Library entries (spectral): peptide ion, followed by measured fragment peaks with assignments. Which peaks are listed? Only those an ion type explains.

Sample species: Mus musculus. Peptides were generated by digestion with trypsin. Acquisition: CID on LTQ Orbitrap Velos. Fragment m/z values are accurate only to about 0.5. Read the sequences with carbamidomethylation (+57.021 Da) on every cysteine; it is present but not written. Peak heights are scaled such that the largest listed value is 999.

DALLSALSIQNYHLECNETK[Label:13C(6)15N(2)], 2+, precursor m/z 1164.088
659.39 237 y5
779.26 208 y12 2+
788.55 755 y6
822.75 296 y13 2+
901.48 403 y7
1014.64 206 y17 2+
1038.62 999 y8
1039.53 239 y8 isotope
1201.65 272 y9
1298.70 253 y10-NH3
1315.64 729 y10
1316.69 513 y10 isotope
1426.81 955 b13
1427.73 896 b13 isotope
1443.80 826 y11
1444.82 822 y11 isotope
1522.98 205 b14-NH3
1556.82 386 y12
1626.91 224 y13-NH3
1643.96 870 y13
1668.95 330 b15
1756.97 218 y14
1757.88 265 y14 isotope
1829.03 347 b16
Certainty: confident, 99%

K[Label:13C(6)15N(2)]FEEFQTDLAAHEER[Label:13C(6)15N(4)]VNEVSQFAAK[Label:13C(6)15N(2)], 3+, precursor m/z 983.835
867.12 477 y15 2+
1033.43 999 b8
1067.26 718 y19 2+
1190.07 444 b20 2+
1268.98 519 y22 2+
1327.21 475 b22 2+
1333.63 702 y23 2+
1362.88 387 b23 2+
Certainty: confident, 99%

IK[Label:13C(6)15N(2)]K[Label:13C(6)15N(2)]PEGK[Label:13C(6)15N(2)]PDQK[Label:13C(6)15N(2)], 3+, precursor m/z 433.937
137.11 154 y1-H2O
248.17 49 y4 2+
250.27 69 b2
265.25 117 y2-H2O
266.24 226 y2-NH3
283.29 166 y2
344.65 126 y6 2+
381.30 33 y3-NH3
403.51 91 b7 2+
495.34 156 y4
496.32 44 y4 isotope
500.42 45 b9-H2O 2+
509.40 999 b9 2+
525.75 329 y9 2+
594.06 123 y10 2+
612.50 55 b5
914.64 43 y8
Certainty: confident, 99%

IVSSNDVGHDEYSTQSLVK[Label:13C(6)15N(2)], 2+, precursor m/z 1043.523
454.43 107 y4
582.40 157 y5
616.41 116 b6
770.62 259 y7
772.57 82 b8
909.60 220 b9
910.65 107 b9 isotope
933.80 170 y8
937.89 311 y17 2+
1062.72 284 y9
1153.61 186 b11
1154.61 152 b11 isotope
1177.64 475 y10
1178.71 209 y10 isotope
1314.81 133 y11
1316.71 282 b12
1317.67 136 b12 isotope
1354.79 112 y12-NH3
1371.73 999 y12
1372.80 405 y12 isotope
1403.68 110 b13
1470.87 246 y13
1471.81 170 y13 isotope
1700.09 113 y15
1833.11 133 b17
Certainty: confident, 99%

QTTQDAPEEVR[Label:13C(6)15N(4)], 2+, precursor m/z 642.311
212.16 91 b2-H2O
284.30 296 y2
413.30 134 y3
442.32 91 b4-NH3
468.29 74 y8-H2O 2+
518.85 120 y9-H2O 2+
528.00 72 y9 2+
542.34 80 y4
556.26 517 b5-H2O
557.25 705 b5-NH3
558.25 122 b5-NH3 isotope
710.45 999 y6
711.42 249 y6 isotope
825.56 539 y7
826.67 64 y7 isotope
953.64 84 y8
982.54 185 b9-H2O
1054.63 227 y9
1055.69 105 y9 isotope
Certainty: confident, 99%